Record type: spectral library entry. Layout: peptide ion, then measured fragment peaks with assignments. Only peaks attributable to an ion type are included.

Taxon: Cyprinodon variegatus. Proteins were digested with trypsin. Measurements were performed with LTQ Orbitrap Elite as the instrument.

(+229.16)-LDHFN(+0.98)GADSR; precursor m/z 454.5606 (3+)
#1 110.071:59% (H immonium)
#2 112.087:3% (R-NH3 immonium)
#3 120.081:60% (F immonium)
#4 158.093:7% (y1-NH3)
#5 173.056:4% (internal N(+0.98)G)
#6 175.071:2% (internal DS-CO)
#7 175.119:11% (y1)
#8 187.071:2% (internal AD)
#9 203.067:1% (internal DS)
#10 225.098:2% (internal DH-CO)
#11 230.170:13% (whole tag)
#12 244.093:5% (internal N(+0.98)GA)
#13 244.141:1% (y2-H2O)
#14 245.124:8% (y2-NH3)
#15 253.093:2% (internal DH)
#16 262.151:52% (y2)
#17 315.259:7% (a1)
#18 331.125:1% (internal GADS)
#19 343.254:8% (b1)
#20 359.120:2% (internal N(+0.98)GAD)
#21 360.151:4% (y3-NH3)
#22 377.178:3% (y3)
#23 429.221:2% (b5++)
#24 431.189:1% (y4-NH3)
#25 448.215:1% (y4)
#26 458.281:100% (b2)
#27 487.226:1% (y5-H2O)
#28 488.210:2% (y5-NH3)
#29 505.237:23% (y5)
#30 567.346:31% (a3)
#31 577.328:4% (b3-H2O)
#32 595.340:29% (b3)
#33 602.252:1% (y6-H2O)
#34 603.237:3% (y6-NH3)
#35 620.264:20% (y6)
#36 767.329:5% (y7)
Estimated confidence: 99%

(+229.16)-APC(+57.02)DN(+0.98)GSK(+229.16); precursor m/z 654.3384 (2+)
#1 230.171:100% (whole tag)
#2 273.213:34% (a1)
#3 301.208:36% (b1)
#4 373.119:4% (internal PC(+57.02)D)
#5 376.277:11% (y1)
#6 391.094:4% (internal C(+57.02)DN(+0.98))
#7 463.308:7% (y2)
#8 502.322:6% (y3-H2O)
#9 520.330:54% (y3)
#10 635.357:26% (y4)
#11 673.320:17% (b4)
#12 750.383:8% (y5)
#13 788.346:10% (b5)
#14 910.411:11% (y6)
#15 1007.465:40% (y7)
Estimated confidence: 99%

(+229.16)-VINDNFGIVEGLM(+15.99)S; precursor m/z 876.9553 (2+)
#1 189.088:18% (y2-CH4SO)
#2 230.170:32% (whole tag)
#3 253.086:26% (y2)
#4 301.244:22% (a1)
#5 329.238:49% (b1)
#6 442.323:31% (b2)
#7 671.391:55% (b4)
#8 785.433:95% (b5)
#9 989.523:100% (b7)
#10 1102.608:43% (b8)
Estimated confidence: 99%

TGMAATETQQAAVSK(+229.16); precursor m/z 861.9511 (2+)
#1 104.053:45% (M immonium)
#2 159.076:16% (b2)
#3 230.170:35% (whole tag)
#4 260.106:12% (internal GMA)
#5 272.106:8% (b3-H2O)
#6 290.117:54% (b3)
#7 358.173:7% (internal TQQ)
#8 361.154:22% (b4)
#9 376.276:39% (y1)
#10 463.308:100% (y2)
#11 515.229:13% (b6-H2O)
#12 533.236:8% (b6)
#13 562.376:37% (y3)
#14 633.414:58% (y4)
#15 704.449:62% (y5)
#16 815.476:12% (y6-NH3)
#17 832.505:32% (y6)
#18 943.534:11% (y7-NH3)
#19 1061.609:14% (y8)
Estimated confidence: 99%

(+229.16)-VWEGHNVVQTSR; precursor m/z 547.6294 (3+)
#1 110.071:100% (H immonium)
#2 159.091:5% (W immonium)
#3 175.119:16% (y1)
#4 230.170:78% (whole tag)
#5 245.125:7% (y2-NH3)
#6 301.244:18% (a1)
#7 329.239:30% (b1)
#8 346.172:7% (y3-NH3)
#9 363.198:6% (y3)
#10 474.230:7% (y4-NH3)
#11 491.257:13% (y4)
#12 590.324:37% (y5)
#13 616.367:8% (a3)
#14 644.360:42% (b3)
#15 689.393:19% (y6)
#16 701.382:81% (b4)
#17 803.437:32% (y7)
#18 810.442:56% (a5)
#19 838.440:20% (b5)
#20 952.484:24% (b6)
Estimated confidence: 99%